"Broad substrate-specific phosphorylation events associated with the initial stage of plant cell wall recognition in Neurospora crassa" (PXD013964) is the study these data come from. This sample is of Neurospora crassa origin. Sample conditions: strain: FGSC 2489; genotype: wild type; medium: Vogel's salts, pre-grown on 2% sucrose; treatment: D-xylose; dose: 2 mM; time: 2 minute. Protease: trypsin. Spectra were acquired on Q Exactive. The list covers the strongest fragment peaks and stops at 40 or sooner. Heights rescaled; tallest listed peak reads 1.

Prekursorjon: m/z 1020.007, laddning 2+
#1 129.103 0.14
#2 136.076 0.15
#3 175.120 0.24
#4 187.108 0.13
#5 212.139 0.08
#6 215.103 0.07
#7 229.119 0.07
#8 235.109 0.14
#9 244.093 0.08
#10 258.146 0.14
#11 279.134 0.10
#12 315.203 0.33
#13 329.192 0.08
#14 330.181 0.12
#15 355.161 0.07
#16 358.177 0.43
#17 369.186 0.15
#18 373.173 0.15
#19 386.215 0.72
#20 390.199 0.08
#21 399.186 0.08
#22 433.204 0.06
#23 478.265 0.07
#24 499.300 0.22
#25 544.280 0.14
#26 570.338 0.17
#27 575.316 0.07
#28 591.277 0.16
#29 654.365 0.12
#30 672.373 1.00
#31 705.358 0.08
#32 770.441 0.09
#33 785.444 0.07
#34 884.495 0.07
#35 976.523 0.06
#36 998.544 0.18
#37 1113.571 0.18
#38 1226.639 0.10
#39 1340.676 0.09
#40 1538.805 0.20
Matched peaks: 175.120 is y1, 229.119 is internal LD, 244.093 is internal DQ, 258.146 is b3, 355.161 is b4-H2O, 369.186 is y3-NH3, 373.173 is b4, 386.215 is y3, 499.300 is y4, 570.338 is y5, 770.441 is y7, 884.495 is y8, 998.544 is y9, 1113.571 is y10, 1226.639 is y11, 1340.676 is y12, 1538.805 is y14
Top candidate: SGLDQPTNLDNNSLALPNR, 99%
Formula: C84H139N27O32; Theoretical neutral mass: 2038.0079 Da; Matched intensity: 44%; Bonds covered: 13 of 18; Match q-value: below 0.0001; Protein: C2H2 type zinc finger domain-containing protein (NCU07952, Q7S932); Position in protein: 369-387; Neutral mass: 2037.999 Da; Order taken from the database: S1-L3, P6-T7, S13-L14, P17-N18